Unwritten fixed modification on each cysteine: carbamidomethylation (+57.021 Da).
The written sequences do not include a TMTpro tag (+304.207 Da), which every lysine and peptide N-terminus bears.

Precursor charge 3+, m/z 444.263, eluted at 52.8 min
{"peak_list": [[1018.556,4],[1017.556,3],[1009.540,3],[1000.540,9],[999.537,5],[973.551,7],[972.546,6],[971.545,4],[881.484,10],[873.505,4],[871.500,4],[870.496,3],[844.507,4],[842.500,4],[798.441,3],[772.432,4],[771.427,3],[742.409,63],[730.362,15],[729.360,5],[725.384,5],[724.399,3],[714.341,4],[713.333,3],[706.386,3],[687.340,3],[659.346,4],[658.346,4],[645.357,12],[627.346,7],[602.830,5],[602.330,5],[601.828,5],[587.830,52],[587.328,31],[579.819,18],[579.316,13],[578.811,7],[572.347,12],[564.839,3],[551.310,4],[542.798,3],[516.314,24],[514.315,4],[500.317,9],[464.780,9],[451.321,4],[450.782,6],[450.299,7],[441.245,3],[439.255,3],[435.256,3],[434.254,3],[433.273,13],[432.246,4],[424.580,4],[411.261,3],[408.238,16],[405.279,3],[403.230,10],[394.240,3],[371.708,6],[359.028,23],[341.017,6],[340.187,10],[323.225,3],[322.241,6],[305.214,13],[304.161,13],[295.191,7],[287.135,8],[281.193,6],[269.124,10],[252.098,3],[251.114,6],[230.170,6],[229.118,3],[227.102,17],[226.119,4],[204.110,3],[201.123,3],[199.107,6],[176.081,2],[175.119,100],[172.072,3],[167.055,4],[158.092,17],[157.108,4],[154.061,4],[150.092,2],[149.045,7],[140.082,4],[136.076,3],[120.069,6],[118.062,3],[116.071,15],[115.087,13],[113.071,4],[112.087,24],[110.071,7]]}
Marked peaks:
y(1)	175.119
y(2)	304.161
y(3)	403.230
y(4)	516.314
y(5)	645.357
y(6)	742.409
y(6)++	371.708
b(1)	433.273
b(2)++	295.191
b(4)++	408.238
b(5)++	464.780
b(6)++	514.315
y(1)-H2O	157.108
y(1)-NH3	158.092
y(2)-NH3	287.135
y(5)-H2O	627.346
y(6)-H2O	724.399
y(6)-NH3	725.384
y(7)-NH3	881.484
y(7)-NH3++	441.245
b(2)-NH3	572.347
b(4)-NH3	798.441
a(1)	405.279
int PEL	340.187
int PELV	439.255
immonium R-NH3	112.087
tag ion	305.214
Best candidate: QRPELVER (prob. 99%)
Modified residues: only the fixed ones
Molecular formula: C51[13C]7H100N16[15N]2O17
Theoretical neutral mass: 1329.7689 Da
Explained intensity: 46%
Protein: sn-1-specific diacylglycerol lipase ABHD11 (ABHD11, Q8NFV4)
Protein positions: 144-151
Taxon: Homo sapiens
Measured neutral mass: 1329.767 Da
Specificity: one end was not made by the enzyme

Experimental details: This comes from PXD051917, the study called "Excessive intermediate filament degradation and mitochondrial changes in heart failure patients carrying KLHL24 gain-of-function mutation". Sample: Homo sapiens. enzyme=trypsin. These are HCD spectra acquired on Orbitrap Exploris 480.